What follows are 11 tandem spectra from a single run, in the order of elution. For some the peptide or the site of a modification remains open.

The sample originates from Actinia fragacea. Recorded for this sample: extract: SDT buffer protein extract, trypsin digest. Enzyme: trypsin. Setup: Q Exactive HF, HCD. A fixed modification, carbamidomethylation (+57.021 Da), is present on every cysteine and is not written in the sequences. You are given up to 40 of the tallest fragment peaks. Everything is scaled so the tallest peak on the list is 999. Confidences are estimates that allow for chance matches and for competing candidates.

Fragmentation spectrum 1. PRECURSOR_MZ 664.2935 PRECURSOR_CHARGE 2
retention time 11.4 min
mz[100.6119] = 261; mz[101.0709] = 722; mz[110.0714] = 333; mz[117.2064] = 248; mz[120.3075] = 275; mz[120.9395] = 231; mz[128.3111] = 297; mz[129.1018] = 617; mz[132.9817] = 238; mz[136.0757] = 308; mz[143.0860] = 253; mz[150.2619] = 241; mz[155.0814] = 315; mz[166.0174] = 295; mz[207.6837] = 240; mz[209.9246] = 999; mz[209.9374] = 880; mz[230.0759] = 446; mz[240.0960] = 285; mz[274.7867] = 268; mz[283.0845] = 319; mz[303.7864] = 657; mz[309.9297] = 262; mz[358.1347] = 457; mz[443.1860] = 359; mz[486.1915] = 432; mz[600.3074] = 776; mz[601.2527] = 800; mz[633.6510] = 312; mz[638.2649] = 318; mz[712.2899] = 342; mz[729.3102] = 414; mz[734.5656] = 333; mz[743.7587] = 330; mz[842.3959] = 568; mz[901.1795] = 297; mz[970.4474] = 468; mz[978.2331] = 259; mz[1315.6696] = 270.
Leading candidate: NDQQIQSAHGET
Conf.: 99%
Alternatives: none in contention
Error: -5.7 ppm
Backbone bonds with an ion: 6 of 11
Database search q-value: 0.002
Source protein: Hemicentin-1-like (LOC116308725, A0A6P8J4T8)
Measured neutral mass: 1326.572 Da
Assigned peaks: 443.1860: y(4); 601.2527: y(6); 729.3102: y(7); 842.3959: y(8); 970.4474: y(9); 230.0759: b(2); 358.1347: b(3); 486.1915: b(4); 712.2899: y(7)-NH3; 101.0709: Q immonium; 110.0714: H immonium

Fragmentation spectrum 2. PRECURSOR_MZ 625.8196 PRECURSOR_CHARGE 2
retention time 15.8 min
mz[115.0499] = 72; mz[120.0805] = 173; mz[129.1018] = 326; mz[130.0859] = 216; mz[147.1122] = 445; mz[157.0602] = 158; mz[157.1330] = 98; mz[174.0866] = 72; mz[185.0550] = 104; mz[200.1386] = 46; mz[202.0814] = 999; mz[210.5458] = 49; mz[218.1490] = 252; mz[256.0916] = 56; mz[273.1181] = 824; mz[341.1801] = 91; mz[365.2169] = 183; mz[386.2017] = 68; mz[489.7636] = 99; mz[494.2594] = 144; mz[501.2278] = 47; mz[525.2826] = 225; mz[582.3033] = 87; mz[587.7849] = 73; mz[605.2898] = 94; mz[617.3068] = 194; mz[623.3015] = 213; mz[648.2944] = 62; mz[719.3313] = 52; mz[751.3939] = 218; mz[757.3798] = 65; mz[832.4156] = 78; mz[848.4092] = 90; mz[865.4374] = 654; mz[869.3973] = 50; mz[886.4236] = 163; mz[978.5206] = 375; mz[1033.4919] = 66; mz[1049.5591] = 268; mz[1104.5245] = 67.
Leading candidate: none found
Measured neutral mass: 1249.625 Da

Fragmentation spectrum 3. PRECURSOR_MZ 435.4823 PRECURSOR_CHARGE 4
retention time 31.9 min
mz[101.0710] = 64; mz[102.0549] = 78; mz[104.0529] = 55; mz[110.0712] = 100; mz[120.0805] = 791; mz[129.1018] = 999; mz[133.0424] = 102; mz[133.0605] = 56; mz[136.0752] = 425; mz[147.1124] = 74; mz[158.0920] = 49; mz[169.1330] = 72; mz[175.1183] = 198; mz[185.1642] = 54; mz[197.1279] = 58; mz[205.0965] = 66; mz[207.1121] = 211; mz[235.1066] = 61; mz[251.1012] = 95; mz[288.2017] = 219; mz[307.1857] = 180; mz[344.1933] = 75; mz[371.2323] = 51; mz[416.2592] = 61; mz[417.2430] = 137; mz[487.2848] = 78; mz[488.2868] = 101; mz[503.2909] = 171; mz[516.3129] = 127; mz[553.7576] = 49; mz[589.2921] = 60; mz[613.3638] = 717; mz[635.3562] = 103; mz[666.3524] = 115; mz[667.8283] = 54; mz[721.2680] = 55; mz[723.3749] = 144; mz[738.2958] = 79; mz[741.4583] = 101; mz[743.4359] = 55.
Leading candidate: CGPHGTQFLKPVELR
Conf.: 99%
Alternatives: none in contention
Error: +0.9 ppm
Backbone bonds with an ion: 7 of 14
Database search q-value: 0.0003
Source protein: Tight junction protein ZO-1-like isoform X1 (LOC116307187, A0A6P8J083)
Measured neutral mass: 1737.900 Da
Assigned peaks: 175.1183: y(1); 288.2017: y(2); 417.2430: y(3); 516.3129: y(4); 613.3638: y(5); 307.1857: y(5)++; 741.4583: y(6); 371.2323: y(6)++; 738.2958: b(7); 158.0920: y(1)-NH3; 721.2680: b(7)-NH3; 133.0424: a(1); 169.1330: PV-CO internal; 197.1279: PV internal; 101.0710: Q immonium; 102.0549: E immonium; 110.0712: H immonium; 120.0805: F immonium

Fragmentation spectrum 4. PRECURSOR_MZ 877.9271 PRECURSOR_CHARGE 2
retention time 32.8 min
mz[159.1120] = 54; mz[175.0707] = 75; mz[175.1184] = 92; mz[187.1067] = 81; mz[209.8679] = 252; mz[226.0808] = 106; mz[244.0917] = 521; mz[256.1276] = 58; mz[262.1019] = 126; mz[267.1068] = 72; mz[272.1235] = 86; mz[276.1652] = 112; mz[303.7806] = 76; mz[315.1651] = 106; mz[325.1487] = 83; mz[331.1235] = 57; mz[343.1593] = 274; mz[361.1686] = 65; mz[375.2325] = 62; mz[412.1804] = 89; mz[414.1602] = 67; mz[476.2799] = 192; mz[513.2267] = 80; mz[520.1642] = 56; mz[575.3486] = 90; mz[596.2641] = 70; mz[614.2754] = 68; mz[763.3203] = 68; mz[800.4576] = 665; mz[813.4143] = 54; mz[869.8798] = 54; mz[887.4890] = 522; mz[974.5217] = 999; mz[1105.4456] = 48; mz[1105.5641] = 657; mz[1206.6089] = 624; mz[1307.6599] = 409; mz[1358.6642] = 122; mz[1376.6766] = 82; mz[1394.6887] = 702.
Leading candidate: SSSVSTTMSSPQVTVTR
Conf.: 99%
Alternatives: none in contention
Error: -6.8 ppm
Backbone bonds with an ion: 14 of 16
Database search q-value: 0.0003
Source protein: Major antigen-like (LOC116302485, A0A6P8ILG1)
Measured neutral mass: 1753.840 Da
Assigned peaks: 175.1184: y(1); 276.1652: y(2); 375.2325: y(3); 476.2799: y(4); 575.3486: y(5); 800.4576: y(7); 887.4890: y(8); 974.5217: y(9); 1105.5641: y(10); 1206.6089: y(11); 1307.6599: y(12); 1394.6887: y(13); 175.0707: b(2); 262.1019: b(3); 361.1686: b(4); 1376.6766: y(13)-H2O; 244.0917: b(3)-H2O; 343.1593: b(4)-H2O; 763.3203: b(8)-H2O; 159.1120: SV-CO internal; 187.1067: SV internal; 272.1235: SSP internal

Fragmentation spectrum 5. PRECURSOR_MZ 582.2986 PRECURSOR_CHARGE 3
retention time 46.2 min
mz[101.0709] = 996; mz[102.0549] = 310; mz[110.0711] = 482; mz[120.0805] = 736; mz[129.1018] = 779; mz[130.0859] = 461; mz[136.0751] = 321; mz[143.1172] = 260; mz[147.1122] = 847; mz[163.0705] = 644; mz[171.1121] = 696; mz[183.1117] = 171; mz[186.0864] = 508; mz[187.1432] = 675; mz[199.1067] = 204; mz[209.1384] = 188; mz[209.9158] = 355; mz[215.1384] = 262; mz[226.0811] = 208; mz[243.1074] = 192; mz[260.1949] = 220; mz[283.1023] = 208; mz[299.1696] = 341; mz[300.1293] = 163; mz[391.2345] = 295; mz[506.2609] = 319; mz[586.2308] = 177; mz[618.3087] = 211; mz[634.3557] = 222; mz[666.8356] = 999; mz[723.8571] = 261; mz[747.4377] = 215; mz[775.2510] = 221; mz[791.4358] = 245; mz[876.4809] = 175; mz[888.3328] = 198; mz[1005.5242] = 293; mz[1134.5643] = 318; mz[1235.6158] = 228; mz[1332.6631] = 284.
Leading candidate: LGQNPTEEEIKDMIK
Conf.: 99%
Alternatives: none in contention
Error: +1.5 ppm
Backbone bonds with an ion: 13 of 14
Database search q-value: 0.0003
Source protein: Calmodulin-like (LOC116305663, A0A6P8IVY9)
Measured neutral mass: 1743.874 Da
Assigned peaks: 147.1122: y(1); 260.1949: y(2); 391.2345: y(3); 506.2609: y(4); 634.3557: y(5); 747.4377: y(6); 876.4809: y(7); 1005.5242: y(8); 1134.5643: y(9); 1235.6158: y(10); 618.3087: y(10)++; 1332.6631: y(11); 666.8356: y(11)++; 723.8571: y(12)++; 171.1121: b(2); 299.1696: b(3); 129.1018: y(1)-H2O; 130.0859: y(1)-NH3; 143.1172: a(2); 186.0864: GQ internal; 199.1067: PT internal; 243.1074: QN internal; 300.1293: GQN internal; 586.2308: PTEEE internal; 101.0709: Q immonium; 102.0549: E immonium

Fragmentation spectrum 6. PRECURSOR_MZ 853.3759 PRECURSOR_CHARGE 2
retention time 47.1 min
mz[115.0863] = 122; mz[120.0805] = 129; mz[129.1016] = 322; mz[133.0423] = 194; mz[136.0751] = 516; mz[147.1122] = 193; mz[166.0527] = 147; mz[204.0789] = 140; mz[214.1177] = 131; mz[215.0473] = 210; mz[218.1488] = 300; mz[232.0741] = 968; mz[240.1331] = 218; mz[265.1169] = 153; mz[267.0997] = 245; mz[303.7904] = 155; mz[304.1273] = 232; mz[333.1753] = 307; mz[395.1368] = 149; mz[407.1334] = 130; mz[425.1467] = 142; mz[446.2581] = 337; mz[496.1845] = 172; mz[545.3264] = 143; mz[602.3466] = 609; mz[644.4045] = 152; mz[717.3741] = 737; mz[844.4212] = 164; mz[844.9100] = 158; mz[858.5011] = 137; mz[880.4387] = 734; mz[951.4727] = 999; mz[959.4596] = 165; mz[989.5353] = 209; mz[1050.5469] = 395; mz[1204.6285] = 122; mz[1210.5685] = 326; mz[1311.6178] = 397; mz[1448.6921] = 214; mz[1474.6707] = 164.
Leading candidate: ACYTCVAYN[+0.9840]GVLDAK
Conf.: 99%
Alternatives: none in contention
Error: -6.7 ppm
Backbone bonds with an ion: 13 of 14
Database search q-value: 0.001
Source protein: Hemicentin-1-like (LOC116308725, A0A6P8J4T8)
Measured neutral mass: 1704.737 Da
Assigned peaks: 147.1122: y(1); 218.1488: y(2); 333.1753: y(3); 446.2581: y(4); 545.3264: y(5); 602.3466: y(6); 717.3741: y(7); 880.4387: y(8); 951.4727: y(9); 1050.5469: y(10); 1210.5685: y(11); 1311.6178: y(12); 1474.6707: y(13); 232.0741: b(2); 395.1368: b(3); 496.1845: b(4); 129.1016: y(1)-H2O; 204.0789: a(2); 265.1169: YT internal; 407.1334: CYT-H2O internal; 425.1467: CYT internal; 133.0423: C(cam) immonium; 136.0751: Y immonium

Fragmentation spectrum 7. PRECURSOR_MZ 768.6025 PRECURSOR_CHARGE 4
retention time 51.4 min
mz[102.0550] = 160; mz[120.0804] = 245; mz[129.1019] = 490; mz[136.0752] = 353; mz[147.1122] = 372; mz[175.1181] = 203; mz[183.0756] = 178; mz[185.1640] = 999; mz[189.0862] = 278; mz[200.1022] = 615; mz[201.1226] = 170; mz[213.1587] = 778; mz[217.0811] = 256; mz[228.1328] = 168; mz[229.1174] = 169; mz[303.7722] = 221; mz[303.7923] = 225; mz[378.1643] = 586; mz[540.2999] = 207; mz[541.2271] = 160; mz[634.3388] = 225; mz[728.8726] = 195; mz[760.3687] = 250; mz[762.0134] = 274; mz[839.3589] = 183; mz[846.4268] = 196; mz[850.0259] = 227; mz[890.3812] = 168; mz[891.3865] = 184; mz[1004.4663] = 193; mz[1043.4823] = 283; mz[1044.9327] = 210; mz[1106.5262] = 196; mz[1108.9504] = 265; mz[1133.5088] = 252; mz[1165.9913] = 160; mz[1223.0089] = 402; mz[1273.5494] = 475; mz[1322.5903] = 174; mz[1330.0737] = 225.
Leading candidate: LVAQLTDLEECREDLDEDEYEETKK with an M+1 precursor
Conf.: 75%
Alternatives: LVAQ[+0.9840]LTDLEECREDLDEDEYEETKK, probability 15%
Source protein: Protein LZIC-like (LOC116291430, A0A6P8HHN3)
Measured neutral mass: 3070.381 Da (M+1 peak)
Assigned peaks under the best match: 147.1122: y(1); 634.3388: y(5); 1108.9504: y(17)++; 1223.0089: y(19)++; 1330.0737: y(21)++; 213.1587: b(2); 129.1019: y(1)-H2O; 891.3865: y(14)-NH3++; 185.1640: a(2); 102.0550: E immonium; 136.0752: Y immonium

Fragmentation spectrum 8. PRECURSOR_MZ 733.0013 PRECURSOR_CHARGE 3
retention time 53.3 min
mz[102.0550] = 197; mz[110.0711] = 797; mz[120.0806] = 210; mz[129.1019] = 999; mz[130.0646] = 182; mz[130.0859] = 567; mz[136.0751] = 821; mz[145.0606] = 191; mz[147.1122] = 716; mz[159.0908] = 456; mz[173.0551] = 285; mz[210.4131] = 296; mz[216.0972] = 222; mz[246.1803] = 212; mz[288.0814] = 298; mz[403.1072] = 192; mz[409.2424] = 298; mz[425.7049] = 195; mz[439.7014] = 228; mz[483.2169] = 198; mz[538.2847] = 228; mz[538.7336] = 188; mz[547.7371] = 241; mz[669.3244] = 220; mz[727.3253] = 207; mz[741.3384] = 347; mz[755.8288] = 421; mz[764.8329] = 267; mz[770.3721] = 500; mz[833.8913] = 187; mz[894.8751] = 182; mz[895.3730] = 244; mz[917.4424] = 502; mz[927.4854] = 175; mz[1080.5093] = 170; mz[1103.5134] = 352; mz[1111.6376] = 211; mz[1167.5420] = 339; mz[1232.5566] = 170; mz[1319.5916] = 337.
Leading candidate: DGDDKPIHSEWFTMEYVK
Conf.: 99%
Alternatives: none in contention
Error: -0.6 ppm
Backbone bonds with an ion: 15 of 17
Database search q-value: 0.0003
Measured neutral mass: 2195.982 Da
Assigned peaks: 147.1122: y(1); 246.1803: y(2); 409.2424: y(3); 538.2847: y(4); 669.3244: y(5); 770.3721: y(6); 917.4424: y(7); 1103.5134: y(8); 1232.5566: y(9); 1319.5916: y(10); 833.8913: y(13)++; 173.0551: b(2); 288.0814: b(3); 403.1072: b(4); 741.3384: b(7); 439.7014: b(8)++; 483.2169: b(9)++; 547.7371: b(10)++; 764.8329: b(13)++; 894.8751: b(15)++; 129.1019: y(1)-H2O; 130.0859: y(1)-NH3; 538.7336: b(10)-H2O++; 755.8288: b(13)-H2O++; 145.0606: a(2); 727.3253: parent-NH3+++; 102.0550: E immonium; 110.0711: H immonium; 120.0806: F immonium; 136.0751: Y immonium; 159.0908: W immonium; 895.3730: b(15)++ isotope

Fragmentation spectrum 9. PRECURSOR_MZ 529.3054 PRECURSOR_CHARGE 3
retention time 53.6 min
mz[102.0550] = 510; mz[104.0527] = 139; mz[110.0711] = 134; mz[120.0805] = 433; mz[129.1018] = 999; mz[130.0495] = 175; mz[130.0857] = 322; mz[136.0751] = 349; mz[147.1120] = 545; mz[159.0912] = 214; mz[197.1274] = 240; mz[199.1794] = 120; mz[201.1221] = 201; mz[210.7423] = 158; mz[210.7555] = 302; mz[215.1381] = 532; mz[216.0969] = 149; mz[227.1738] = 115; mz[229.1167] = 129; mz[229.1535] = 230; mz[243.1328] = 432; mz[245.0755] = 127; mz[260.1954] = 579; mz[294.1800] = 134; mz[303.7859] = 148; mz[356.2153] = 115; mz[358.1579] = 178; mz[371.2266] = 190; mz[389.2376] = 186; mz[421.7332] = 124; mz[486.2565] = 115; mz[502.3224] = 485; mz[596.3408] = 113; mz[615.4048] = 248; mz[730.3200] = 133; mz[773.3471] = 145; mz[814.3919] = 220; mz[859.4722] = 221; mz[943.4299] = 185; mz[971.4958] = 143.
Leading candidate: no peptide assigned
Measured neutral mass: 1584.894 Da

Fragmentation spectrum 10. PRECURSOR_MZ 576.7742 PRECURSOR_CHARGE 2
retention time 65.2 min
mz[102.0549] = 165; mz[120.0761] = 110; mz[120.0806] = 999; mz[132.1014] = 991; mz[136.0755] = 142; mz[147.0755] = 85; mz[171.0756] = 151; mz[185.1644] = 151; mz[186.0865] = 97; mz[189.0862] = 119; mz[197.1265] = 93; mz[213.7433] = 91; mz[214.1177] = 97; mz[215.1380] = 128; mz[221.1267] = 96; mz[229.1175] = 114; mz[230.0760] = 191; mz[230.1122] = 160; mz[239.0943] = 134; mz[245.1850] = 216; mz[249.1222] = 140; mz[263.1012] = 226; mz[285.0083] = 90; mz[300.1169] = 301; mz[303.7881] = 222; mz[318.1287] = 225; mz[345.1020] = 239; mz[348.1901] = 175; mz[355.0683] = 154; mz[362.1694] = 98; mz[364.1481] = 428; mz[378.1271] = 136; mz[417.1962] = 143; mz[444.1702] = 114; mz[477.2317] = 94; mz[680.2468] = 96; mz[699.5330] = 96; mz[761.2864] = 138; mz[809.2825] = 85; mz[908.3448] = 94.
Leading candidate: STEVNDDFII
Conf.: 99%
Alternatives: none in contention
Error: -0.7 ppm
Backbone bonds with an ion: 6 of 9
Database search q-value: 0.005
Source protein: ZP domain-containing protein-like (LOC116301744, A0A6P8IIX3)
Measured neutral mass: 1151.534 Da
Assigned peaks: 132.1014: y(1); 245.1850: y(2); 189.0862: b(2); 318.1287: b(3); 417.1962: b(4); 761.2864: b(7); 171.0756: b(2)-H2O; 300.1169: b(3)-H2O; 214.1177: VN internal; 229.1175: EV internal; 230.0760: ND internal; 263.1012: DF internal; 345.1020: NDD internal; 378.1271: DDF internal; 444.1702: VNDD internal; 102.0549: E immonium; 120.0806: F immonium

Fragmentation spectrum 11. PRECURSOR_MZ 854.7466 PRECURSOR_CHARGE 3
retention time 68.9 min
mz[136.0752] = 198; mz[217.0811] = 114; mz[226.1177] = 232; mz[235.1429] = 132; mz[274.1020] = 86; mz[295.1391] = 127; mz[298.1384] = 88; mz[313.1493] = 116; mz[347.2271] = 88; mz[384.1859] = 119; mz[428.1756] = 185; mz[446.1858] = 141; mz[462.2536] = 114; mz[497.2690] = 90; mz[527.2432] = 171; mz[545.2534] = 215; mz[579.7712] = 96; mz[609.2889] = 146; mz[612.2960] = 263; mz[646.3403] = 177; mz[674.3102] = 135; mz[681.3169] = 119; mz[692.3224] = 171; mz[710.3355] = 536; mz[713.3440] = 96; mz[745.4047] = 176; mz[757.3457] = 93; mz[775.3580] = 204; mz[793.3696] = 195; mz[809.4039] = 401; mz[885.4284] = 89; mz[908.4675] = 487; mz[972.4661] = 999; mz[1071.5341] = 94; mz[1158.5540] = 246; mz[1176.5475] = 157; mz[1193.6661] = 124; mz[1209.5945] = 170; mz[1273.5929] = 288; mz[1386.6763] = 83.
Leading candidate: TDGTAVFTPQSAIDSVYVTMDDVK with an M+2 precursor
Conf.: 90%
Alternatives: none in contention
Backbone bonds with an ion: 7 of 23
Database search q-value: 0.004
Measured neutral mass: 2561.218 Da (M+2 peak)
Assigned peaks: 217.0811: b(2); 274.1020: b(3); 446.1858: b(5); 545.2534: b(6); 692.3224: b(7); 793.3696: b(8); 1176.5475: b(12); 428.1756: b(5)-H2O; 527.2432: b(6)-H2O; 674.3102: b(7)-H2O; 775.3580: b(8)-H2O; 295.1391: PQS-H2O internal; 313.1493: PQS internal; 384.1859: PQSA internal; 497.2690: PQSAI internal; 612.2960: PQSAID internal; 136.0752: Y immonium